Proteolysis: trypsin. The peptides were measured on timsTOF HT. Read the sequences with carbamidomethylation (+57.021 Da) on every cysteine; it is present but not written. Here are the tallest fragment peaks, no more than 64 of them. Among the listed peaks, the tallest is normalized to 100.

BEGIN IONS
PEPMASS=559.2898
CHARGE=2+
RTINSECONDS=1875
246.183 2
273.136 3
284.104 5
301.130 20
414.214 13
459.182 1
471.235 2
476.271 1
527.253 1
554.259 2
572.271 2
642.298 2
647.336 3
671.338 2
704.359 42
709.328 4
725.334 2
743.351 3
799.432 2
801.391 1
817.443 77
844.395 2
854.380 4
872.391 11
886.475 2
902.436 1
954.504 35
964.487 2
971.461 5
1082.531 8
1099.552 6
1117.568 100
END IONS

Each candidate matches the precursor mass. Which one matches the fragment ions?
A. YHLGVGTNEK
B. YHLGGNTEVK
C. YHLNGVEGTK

B, which is YHLGGNTEVK. A count of matched b and y ions gives 8 for A, 13 for B and 6 for C.

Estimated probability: 0.99
Fragment annotation:
  1117.568 p
  817.443 y8
  704.359 y7
  954.504 y9
  301.130 b2
  414.214 b3
  872.391 b8
  971.461 b9
  854.380 b8-H2O
  273.136 a2
  743.351 b7
  647.336 y6
  799.432 y8-H2O
  725.334 b7-H2O
  642.298 b6
  246.183 y2
  471.235 b4
  844.395 a8
  476.271 y4